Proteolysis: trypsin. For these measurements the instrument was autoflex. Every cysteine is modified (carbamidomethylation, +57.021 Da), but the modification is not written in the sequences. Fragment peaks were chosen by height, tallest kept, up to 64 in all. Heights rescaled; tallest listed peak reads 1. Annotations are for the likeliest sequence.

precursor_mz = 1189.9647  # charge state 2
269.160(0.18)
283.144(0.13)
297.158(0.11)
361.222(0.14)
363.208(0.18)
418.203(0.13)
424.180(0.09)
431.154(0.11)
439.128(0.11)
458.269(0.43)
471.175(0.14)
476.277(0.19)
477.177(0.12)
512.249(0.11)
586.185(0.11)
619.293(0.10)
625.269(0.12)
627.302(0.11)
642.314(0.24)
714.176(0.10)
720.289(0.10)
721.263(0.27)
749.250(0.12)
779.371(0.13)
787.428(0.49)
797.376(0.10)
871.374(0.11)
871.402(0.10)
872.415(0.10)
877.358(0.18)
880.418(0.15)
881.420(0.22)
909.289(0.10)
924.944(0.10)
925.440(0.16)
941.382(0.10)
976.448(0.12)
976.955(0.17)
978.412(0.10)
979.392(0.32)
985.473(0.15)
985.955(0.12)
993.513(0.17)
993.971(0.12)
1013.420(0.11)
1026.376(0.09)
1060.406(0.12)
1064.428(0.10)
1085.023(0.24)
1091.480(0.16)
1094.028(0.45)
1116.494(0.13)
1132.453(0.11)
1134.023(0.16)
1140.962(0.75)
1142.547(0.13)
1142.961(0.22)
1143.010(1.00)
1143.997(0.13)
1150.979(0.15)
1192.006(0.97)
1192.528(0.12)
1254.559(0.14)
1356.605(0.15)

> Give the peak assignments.
361.22: y3
458.27: y4
625.27: y5
877.36: y7
978.41: y8
1091.48: y9
1254.56: y10
471.18: b3
586.19: b4
749.25: b5
909.29: b6
642.31: y6-H3PO4
779.37: y7-H3PO4
880.42: y8-H3PO4
993.51: y9-H3PO4
1026.38: y16-NH3(2+)
283.14: a2
721.26: a5
1140.96: prec-H3PO4(2+)
439.13: int. YCD

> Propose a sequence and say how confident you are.
1) FYCDYCDTYLTHDS[Phospho]PSVR, very high

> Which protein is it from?
U1 small nuclear ribonucleoprotein C (SNRPC, P09234), residues 4 to 21.

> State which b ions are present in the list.
b3, b4, b5 and b6.

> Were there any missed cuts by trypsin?
Zero.

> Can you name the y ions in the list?
y3, y4, y5, y7, y8, y9 and y10.